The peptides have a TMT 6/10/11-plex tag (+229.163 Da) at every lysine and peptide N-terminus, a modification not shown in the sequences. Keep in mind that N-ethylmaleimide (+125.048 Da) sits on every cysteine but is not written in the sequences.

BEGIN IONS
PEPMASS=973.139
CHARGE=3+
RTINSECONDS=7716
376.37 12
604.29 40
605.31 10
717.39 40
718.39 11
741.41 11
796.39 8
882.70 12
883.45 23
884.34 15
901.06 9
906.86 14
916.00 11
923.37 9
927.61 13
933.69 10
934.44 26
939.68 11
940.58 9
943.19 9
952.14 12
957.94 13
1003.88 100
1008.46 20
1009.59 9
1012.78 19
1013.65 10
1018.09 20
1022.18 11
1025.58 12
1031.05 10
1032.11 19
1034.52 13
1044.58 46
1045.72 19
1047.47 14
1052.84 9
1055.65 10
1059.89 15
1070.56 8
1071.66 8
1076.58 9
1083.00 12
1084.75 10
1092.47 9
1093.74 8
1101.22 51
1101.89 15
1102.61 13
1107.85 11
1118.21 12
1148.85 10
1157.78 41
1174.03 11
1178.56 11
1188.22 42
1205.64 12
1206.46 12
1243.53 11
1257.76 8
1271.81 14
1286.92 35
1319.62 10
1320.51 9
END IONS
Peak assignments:
ion	m/z
y1 +K	376.37
y2 +C	604.29
y3 +L	717.39
y14^2	1018.09
b6	796.39
b7 +S	883.45
b11	1319.62
b17^2	1044.58
b18^2 +L	1101.22
b19^2 +L	1157.78
b20^2 +C	1271.81
y17^2 or b19-H2O^2	1148.85
b10 or y18^2	1206.46
y2 iso1	605.31
y3 iso1	718.39
b7 iso1	884.34
b11 iso1	1320.51
Suggested sequence: GYGDSSSPPEIEEYAM(+15.99)ELLCK
Estimated confidence: highly likely, 90%
Alternative assignments: none found
Molecular formula: C122[13C]8H199N25[15N]2O44S2 | Share of listed intensity explained: 34% | Bonds covered: 7 of 20 | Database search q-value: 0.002 | Protein's organism: Mus musculus | Neutral mass: 2916.395 Da | Residues the ladder does not order: G1-S6, P8-I11, E12-E17

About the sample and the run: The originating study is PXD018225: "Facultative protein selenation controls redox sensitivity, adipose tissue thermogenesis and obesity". Taxon: Mus musculus. For digestion, trypsin was used. MS/MS on LTQ Orbitrap Velos, fragmentation by CID. Fragment tolerance: 0.5 m/z.